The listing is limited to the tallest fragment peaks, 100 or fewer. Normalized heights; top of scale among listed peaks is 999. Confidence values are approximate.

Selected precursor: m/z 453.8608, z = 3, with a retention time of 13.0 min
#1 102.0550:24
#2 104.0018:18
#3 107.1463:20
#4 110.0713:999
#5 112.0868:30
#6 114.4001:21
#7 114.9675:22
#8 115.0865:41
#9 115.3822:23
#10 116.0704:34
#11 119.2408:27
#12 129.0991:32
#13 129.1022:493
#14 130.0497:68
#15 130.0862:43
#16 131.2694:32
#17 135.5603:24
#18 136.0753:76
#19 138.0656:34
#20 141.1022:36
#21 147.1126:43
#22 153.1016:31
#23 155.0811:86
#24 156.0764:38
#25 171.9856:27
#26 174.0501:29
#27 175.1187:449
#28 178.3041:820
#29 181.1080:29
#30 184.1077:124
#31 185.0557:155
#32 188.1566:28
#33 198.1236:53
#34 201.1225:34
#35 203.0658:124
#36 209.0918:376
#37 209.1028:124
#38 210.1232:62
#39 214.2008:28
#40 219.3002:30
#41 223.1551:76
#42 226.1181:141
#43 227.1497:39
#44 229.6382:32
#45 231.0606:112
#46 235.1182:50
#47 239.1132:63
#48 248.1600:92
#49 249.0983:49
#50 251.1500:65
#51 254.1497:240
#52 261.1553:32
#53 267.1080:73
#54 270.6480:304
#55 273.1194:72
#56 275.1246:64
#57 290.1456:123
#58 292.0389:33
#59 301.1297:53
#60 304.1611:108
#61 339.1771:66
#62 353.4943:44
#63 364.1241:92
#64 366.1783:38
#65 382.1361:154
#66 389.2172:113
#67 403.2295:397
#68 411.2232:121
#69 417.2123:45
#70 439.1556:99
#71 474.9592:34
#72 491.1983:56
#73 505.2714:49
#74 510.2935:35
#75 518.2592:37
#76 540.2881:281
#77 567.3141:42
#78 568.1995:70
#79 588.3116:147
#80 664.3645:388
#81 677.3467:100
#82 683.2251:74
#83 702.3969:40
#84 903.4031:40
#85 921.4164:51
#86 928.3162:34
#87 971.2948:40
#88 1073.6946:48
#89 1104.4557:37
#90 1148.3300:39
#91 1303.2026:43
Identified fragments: {"y1 +R": 175.1187, "y2 +D": 290.1456, "y3 +I": 403.2295, "y4 +H": 540.2881, "y4++": 270.6480, "y5 +H": 677.3467, "y5++": 339.1771, "y7 +ED": 921.4164, "y8+++ +H": 353.4943, "b2 +DD": 231.0606, "b4 +AH": 439.1556, "b5 +E": 568.1995, "b6 +D": 683.2251, "y2-NH3": 273.1194, "y7-H2O": 903.4031, "a2": 203.0658, "internal-HED-H2O": 364.1241, "internal-HID": 366.1783, "internal-HED": 382.1361, "E immonium": 102.0550, "H immonium": 110.0713, "R-NH3 immonium": 112.0868}
ID: DDAHEDHHIDR
Est. probability: 99%
Not ruled out: none
Modified residues: none
Theoretical neutral mass: 1358.5600 Da
Mass error: +0.5 ppm
Matched intensity: 40%
Peptide ends: one end was not made by the enzyme
Stretches of unproven order: none

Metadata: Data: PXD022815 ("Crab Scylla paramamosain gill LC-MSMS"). The sample analysed here came from Scylla paramamosain. Label-free proteomics of mud crab gills to study responses to low (5 ppt) and high (33 ppt) salinity compared with 25 ppt control, after 6 hours and 10 days of exposure. Three individuals per group were sampled. Proteolysis: trypsin. Fragmentation was carried out by HCD, with Orbitrap Fusion Lumos as the instrument.